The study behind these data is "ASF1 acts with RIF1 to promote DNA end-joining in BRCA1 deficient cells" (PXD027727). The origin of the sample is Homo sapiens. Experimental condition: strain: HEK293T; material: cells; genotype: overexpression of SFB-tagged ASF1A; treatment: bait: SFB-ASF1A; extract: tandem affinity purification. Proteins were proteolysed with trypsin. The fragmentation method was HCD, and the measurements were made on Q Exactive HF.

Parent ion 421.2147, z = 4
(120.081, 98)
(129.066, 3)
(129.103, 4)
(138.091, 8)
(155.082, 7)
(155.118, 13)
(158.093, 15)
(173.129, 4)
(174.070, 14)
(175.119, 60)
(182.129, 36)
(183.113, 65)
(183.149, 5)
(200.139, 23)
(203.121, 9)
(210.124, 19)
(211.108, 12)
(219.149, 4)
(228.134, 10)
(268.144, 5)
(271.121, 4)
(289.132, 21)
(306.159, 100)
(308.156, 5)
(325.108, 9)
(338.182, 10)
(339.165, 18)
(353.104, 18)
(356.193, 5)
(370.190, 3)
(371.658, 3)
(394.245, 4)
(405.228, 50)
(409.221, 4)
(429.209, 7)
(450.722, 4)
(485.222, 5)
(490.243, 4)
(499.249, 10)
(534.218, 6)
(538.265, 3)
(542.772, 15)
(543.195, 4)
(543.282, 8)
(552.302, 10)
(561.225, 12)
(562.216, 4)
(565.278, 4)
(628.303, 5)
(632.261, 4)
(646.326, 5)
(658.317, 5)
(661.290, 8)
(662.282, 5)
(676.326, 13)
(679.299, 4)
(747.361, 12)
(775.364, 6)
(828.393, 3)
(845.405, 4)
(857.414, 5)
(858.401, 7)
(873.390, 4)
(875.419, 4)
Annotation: 306.159: y2, 120.081: immonium F, 175.119: y1, 405.228: y3, 200.139: a2, 289.132: y2-NH3, 210.124: b2-H2O, 353.104: QAE[Cation:Al] internal, 339.165: b3-NH3, 158.093: y1-NH3, 211.108: b2-NH3, 552.302: y4, 338.182: b3-H2O, 228.134: b2, 661.290: b6-H2O, 155.082: PG internal, 628.303: y11²⁺, 356.193: b3, 679.299: b6, 562.216: b5-H2O, 409.221: b4-H2O
Candidate sequences:
1) QVQAEVPGSPIFVMR, carrying an aluminium ion in place of three protons (+23.958 Da) at an undetermined site - 90%
Source protein: Acetyl-CoA carboxylase 1 (ACACA, Q13085)
Species: Homo sapiens